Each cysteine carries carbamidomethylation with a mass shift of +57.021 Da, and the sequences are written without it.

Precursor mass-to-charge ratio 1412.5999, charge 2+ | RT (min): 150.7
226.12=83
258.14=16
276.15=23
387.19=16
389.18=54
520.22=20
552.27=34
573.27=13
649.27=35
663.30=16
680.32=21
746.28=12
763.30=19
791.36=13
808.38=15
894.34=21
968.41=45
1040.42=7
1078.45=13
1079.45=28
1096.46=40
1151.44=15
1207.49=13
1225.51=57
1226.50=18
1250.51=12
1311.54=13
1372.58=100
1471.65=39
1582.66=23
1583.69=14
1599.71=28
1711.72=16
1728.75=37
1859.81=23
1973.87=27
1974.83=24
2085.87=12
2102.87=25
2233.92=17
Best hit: TTPQYMENMEQVFEQCQQFEEK
Est. probability: 99%
Backbone bonds with an ion: 12 of 21
Neutral mass: 2823.185 Da
Peak labels: 1372.58 -> y10 | 226.12 -> internal PQ | 1225.51 -> y9 | 389.18 -> internal PQY | 968.41 -> y7 | 1471.65 -> y11 | 649.27 -> internal PQYME | 552.27 -> y4 | 1079.45 -> y8-NH3 | 2102.87 -> y16 | 1859.81 -> y14 | 1582.66 -> b13-NH3 | 276.15 -> y2 | 680.32 -> y5 | 520.22 -> internal PQYM | 2233.92 -> y17 | 387.19 -> y3-H2O | 663.30 -> y5-NH3 | 258.14 -> y2-H2O | 808.38 -> y6 | 1207.49 -> b10-H2O | 573.27 -> b5-H2O | 791.36 -> y6-NH3 | 1311.54 -> y20 2+ | 2085.87 -> y16-NH3

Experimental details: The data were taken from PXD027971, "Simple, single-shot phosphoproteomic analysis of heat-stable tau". The study covers Macaca mulatta and Rattus norvegicus. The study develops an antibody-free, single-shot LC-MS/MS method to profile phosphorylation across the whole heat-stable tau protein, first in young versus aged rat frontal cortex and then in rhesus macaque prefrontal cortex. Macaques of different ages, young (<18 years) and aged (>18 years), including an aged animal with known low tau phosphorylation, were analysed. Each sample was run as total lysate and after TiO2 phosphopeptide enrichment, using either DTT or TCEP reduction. The sample: material: dorsolateral prefrontal cortex; time: 25.3 years of age; age group: aged; extract: heat-stable fraction, total lysate (unenriched). Peptides were generated by digestion with trypsin. Instrument: Q Exactive.